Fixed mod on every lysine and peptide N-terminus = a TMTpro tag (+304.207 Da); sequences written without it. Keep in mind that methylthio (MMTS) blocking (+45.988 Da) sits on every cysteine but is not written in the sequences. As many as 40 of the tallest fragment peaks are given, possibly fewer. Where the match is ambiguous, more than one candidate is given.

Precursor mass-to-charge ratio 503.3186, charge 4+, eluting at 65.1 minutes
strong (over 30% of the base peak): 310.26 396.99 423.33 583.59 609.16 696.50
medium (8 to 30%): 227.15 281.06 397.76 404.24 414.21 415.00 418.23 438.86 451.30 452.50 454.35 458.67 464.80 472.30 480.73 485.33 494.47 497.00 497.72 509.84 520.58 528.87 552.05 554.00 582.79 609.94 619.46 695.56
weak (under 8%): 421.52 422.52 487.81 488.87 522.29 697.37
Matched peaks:
451.30 y1
522.29 y2
619.46 y3
310.26 y3(2+)
423.33 y5(2+)
497.00 y6(2+)
509.84 b4(2+)
583.59 b5(2+)
696.50 b7(2+)
487.81 y6-H2O(2+)
Proposed sequence: KPALFPEPAK
Chance of being right: 95%
Mods: only the fixed ones; Elemental formula: C77[13C]21H159N15[15N]6O22; Theoretical neutral mass: 2009.2495 Da; Precursor error: -2.1 ppm; Explained intensity: 44%; Bond coverage: 5 of 9; From protein: Chromosome alignment-maintaining phosphoprotein 1 (CHAMP1, Q96JM3); Organism: Homo sapiens; Precursor neutral mass: 2009.245 Da

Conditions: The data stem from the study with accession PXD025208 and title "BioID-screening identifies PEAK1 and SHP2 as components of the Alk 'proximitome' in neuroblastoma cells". The origin of the sample is Homo sapiens. Conditions of this sample: strain: neuroblastoma cell line expressing inducible ALK-BirA*; material: cells; extract: streptavidin pull-down of biotinylated proteins. Enzyme used for proteolysis: trypsin. MS instrument: Orbitrap Fusion Lumos | fragmentation: CID. Low-resolution MS/MS; allow 0.5 m/z on fragment masses.